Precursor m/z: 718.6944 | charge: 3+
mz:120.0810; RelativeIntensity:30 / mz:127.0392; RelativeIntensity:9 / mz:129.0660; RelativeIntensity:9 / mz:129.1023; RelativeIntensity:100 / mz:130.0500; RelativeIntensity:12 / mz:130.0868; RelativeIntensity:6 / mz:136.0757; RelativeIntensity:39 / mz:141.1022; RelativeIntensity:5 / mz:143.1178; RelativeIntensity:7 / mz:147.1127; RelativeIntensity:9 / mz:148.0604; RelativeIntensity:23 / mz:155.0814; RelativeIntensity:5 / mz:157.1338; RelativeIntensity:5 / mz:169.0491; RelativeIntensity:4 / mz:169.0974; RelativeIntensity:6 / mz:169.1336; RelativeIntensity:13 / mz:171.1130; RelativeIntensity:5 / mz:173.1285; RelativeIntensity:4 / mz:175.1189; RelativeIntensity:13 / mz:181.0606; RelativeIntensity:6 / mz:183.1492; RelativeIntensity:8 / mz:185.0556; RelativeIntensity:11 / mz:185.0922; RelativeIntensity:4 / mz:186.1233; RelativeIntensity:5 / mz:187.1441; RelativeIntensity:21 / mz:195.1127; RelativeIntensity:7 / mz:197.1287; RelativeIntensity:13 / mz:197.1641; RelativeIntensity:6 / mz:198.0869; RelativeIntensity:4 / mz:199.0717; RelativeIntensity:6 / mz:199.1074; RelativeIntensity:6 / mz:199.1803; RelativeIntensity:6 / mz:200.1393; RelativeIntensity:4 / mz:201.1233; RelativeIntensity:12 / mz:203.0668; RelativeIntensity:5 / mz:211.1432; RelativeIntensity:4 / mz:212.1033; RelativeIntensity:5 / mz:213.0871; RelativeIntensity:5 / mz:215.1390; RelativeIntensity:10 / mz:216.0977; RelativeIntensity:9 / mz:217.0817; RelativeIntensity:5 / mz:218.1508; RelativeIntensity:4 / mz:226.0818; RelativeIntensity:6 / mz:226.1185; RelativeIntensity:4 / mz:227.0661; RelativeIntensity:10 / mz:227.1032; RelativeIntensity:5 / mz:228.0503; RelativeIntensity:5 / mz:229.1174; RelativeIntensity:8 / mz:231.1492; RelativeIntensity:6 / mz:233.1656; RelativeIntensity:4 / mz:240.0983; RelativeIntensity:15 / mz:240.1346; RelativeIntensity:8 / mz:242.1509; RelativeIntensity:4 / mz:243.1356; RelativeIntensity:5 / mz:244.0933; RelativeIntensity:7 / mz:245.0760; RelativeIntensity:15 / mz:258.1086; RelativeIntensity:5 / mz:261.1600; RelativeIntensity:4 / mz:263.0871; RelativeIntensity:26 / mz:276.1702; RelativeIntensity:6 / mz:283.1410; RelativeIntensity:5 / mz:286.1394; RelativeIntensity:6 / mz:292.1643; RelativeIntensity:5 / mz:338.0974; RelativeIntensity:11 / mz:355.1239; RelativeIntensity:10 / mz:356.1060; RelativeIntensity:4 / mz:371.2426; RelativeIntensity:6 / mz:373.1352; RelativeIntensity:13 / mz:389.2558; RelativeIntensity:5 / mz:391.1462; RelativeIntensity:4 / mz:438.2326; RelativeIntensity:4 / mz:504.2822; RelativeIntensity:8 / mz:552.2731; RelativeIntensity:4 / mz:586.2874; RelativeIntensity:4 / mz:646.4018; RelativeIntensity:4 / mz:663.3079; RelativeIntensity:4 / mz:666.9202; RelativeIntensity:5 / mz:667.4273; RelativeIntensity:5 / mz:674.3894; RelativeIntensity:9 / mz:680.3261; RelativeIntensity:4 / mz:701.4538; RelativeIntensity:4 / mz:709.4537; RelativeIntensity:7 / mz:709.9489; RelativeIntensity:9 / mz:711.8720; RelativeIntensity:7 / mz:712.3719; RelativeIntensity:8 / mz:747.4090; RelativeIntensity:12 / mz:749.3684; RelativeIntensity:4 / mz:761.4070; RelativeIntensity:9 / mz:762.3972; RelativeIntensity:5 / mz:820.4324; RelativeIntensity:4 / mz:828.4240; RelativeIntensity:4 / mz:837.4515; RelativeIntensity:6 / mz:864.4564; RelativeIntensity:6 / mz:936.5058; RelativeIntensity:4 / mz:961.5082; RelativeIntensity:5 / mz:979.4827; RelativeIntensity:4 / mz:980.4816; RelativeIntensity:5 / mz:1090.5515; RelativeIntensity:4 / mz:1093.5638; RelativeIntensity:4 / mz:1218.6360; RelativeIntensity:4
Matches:
* KFLDGIYVSERNVLEQDE (low)
* KFLDGIYVSERNVIEQDE (low)
Observed mass: 2153.061 Da
Ion assignments (top candidate): 148.0604 -> y1 +E | 263.0871 -> y2 +D | 391.1462 -> y3 +Q | 276.1702 -> b2 +KF | 389.2558 -> b3 +L | 504.2822 -> b4 +D | 674.3894 -> b6 +GI | 837.4515 -> b7 +Y | 711.8720 -> b12^2 | 761.4070 -> b13^2 +V | 130.0500 -> y1-H2O | 245.0760 -> y2-H2O | 373.1352 -> y3-H2O | 371.2426 -> b3-H2O | 186.1233 -> b3-H2O^2 | 286.1394 -> int(LDG) | 120.0810 -> F immonium | 136.0757 -> Y immonium | 712.3719 -> b12^2+i

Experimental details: The peptides result from digestion with trypsin. Measured on Q Exactive (HCD).